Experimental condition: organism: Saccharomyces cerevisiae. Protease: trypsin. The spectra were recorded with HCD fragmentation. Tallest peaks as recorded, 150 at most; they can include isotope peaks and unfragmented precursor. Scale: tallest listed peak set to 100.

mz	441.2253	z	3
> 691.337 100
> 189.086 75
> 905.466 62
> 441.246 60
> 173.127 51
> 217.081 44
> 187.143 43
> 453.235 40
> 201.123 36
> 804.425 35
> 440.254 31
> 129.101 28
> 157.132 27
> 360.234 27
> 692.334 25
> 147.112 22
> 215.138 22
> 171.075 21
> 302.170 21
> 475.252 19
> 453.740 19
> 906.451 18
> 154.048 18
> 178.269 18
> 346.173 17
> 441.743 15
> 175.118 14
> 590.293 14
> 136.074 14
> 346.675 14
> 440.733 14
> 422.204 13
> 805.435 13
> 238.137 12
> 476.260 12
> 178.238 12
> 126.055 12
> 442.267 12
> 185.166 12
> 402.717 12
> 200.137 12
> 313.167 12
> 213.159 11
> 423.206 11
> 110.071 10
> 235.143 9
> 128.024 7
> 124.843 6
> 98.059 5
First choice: SESITITN[+0.9840]DKGR, near certain, 98%
Chemical formula: C53H92N16O23
Error: +1.5 ppm
Intensity explained: 60%
Bonds covered: 8 of 11
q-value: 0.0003
Observed mass: 1320.654 Da
Fragment matches: 173.127 (internal-SI-CO), 175.118 (y1), 187.143 (internal-IT-CO), 189.086 (a2), 201.123 (internal-SI), 215.138 (internal-IT), 217.081 (b2), 238.137 (y4²⁺), 302.170 (internal-SIT), 346.173 (y6²⁺), 346.675 (y6²⁺ M+1), 360.234 (y3), 402.717 (y7²⁺), 453.235 (y8²⁺), 453.740 (y8²⁺ M+1), 590.293 (y5), 691.337 (y6), 692.334 (y6 M+1), 804.425 (y7), 805.435 (y7 M+1), 905.466 (y8)